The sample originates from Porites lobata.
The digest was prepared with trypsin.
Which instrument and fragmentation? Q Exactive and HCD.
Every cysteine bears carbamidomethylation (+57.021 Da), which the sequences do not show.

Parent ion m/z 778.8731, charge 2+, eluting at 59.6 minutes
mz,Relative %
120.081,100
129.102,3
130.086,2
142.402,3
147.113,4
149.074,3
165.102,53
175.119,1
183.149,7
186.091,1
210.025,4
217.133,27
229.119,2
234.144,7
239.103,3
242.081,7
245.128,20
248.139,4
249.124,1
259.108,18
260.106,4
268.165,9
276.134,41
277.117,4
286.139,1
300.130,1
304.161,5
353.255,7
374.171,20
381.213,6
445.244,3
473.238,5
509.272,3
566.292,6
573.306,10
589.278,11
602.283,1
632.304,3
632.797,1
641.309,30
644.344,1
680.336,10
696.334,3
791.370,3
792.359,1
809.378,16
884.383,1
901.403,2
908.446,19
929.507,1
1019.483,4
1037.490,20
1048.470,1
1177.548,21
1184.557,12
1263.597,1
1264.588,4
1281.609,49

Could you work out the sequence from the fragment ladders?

The neutral mass of the precursor (m/z 778.8731, 2+) is 1555.732 Da.

The y ions, taken from the C-terminus, build up from water plus a proton (19.018):
y1 147.113: +128.095 = K
y2 234.144: +87.031 = S
y3 381.213: +147.069 = F
y4 509.272: +128.059 = Q
y5 566.292: +57.020 = G
y6 680.336: +114.044 = N
y7 809.378: +129.042 = E
y8 908.446: +99.068 = V
y9 1037.490: +129.044 = E
y10 1184.557: +147.067 = F
y11 1281.609: +97.052 = P
How far from the last y ion to MH+? 275.13 = a gap (could be F + Q, or K + M(+15.99), in either order)

For the b series, read from the N-terminus and start from a proton (1.007):
b2 276.134: +275.127 = a gap (could be F + Q, or K + M(+15.99), in either order)
b? 1048.470: +772.336 = a stretch that the mass alone does not identify

These steps get as far as {275.127}PFEVENGQFSK, leaving the gaps open.

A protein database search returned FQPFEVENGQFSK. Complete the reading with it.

FQ weighs 275.127, for the gap of 275.127.
The peptide's calculated mass is 1555.731 Da.

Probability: 99%
Fragment matches: {"immonium F": 120.081, "y(1)-H2O": 129.102, "y(1)-NH3": 130.086, "y(1)": 147.113, "internal PF-CO": 217.133, "internal EV": 229.119, "y(2)": 234.144, "internal PF": 245.128, "a(2)": 248.139, "internal FE-CO": 249.124, "b(2)-NH3": 259.108, "b(2)": 276.134, "internal FE": 277.117, "internal NGQ": 300.130, "internal PFE": 374.171, "y(3)": 381.213, "internal PFEV": 473.238, "y(4)": 509.272, "y(5)": 566.292, "internal PFEVE": 602.283, "y(11)-H2O 2+": 632.304, "y(11)-NH3 2+": 632.797, "y(11) 2+": 641.309, "y(6)": 680.336, "y(12)-H2O 2+": 696.334, "y(7)-H2O": 791.370, "y(7)-NH3": 792.359, "y(7)": 809.378, "y(8)": 908.446, "y(9)-H2O": 1019.483, "y(9)": 1037.490, "b(9)": 1048.470, "y(10)": 1184.557, "y(11)-H2O": 1263.597, "y(11)-NH3": 1264.588, "y(11)": 1281.609}